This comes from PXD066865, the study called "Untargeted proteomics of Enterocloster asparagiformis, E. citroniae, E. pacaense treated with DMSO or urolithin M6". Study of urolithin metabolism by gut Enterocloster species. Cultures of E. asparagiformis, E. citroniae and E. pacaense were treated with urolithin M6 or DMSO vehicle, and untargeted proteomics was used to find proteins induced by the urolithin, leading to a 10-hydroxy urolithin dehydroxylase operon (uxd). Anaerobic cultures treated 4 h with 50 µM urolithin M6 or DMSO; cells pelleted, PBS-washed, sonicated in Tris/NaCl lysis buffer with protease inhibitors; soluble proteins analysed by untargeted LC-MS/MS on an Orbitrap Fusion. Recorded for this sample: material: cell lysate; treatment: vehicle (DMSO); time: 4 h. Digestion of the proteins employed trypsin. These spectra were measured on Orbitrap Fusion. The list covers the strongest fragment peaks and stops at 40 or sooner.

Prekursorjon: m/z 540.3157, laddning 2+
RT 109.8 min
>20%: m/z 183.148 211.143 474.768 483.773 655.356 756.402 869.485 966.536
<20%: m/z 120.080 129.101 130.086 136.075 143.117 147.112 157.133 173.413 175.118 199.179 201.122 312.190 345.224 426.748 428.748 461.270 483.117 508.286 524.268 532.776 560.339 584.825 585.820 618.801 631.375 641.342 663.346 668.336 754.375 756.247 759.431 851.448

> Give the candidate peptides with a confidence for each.
1. IPLTFYGIR (confidence 99%)

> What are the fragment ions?
y1 = 175.118; y3 = 345.224; y4 = 508.286; y5 = 655.356; y6 = 756.402; y7 = 869.485; y8 = 966.536; y8^2 = 483.773; b2 = 211.143; y8-H2O^2 = 474.768; a2 = 183.148; PLT internal = 312.190; imm F = 120.080; imm Y = 136.075